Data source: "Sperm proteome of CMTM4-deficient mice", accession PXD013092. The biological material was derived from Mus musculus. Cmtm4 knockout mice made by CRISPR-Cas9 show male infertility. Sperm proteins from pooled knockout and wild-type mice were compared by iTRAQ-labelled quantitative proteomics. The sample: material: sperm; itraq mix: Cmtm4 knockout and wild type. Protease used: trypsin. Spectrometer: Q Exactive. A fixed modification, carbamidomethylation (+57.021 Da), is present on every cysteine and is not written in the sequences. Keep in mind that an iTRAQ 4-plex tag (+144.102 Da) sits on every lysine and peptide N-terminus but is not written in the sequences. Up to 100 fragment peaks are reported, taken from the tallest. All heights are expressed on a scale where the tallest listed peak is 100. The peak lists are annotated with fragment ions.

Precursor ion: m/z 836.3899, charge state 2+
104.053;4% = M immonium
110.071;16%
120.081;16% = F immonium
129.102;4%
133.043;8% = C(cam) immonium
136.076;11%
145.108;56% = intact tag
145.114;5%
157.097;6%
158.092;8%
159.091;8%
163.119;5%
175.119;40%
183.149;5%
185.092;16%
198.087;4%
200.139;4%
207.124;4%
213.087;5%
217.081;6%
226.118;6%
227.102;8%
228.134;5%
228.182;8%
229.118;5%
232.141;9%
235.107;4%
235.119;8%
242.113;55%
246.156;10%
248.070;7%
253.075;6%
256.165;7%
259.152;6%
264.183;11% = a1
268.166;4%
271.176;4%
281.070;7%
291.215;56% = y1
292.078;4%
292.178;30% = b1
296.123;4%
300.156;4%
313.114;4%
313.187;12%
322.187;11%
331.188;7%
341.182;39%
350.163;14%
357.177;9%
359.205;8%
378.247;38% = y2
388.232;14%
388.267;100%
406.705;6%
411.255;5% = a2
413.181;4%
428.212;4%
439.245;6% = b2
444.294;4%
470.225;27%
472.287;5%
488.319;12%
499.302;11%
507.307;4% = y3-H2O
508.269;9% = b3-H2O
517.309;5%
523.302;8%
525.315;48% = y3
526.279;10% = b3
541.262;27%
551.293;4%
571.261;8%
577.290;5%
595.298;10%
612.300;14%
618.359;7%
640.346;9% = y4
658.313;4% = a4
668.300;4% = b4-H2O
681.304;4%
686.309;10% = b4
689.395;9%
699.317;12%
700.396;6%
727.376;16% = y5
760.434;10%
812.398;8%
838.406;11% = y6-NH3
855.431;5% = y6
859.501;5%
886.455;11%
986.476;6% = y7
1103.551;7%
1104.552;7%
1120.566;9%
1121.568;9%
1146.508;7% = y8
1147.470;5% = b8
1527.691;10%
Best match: FFSCMQSDFSK
Reliability: 0.99
Monoisotopic mass: 1670.7676 Da
Mass error: -1.4 ppm
Intensity explained: 32%
Source protein: NAD-dependent protein deacetylase sirtuin-2 (Sirt2, Q8VDQ8)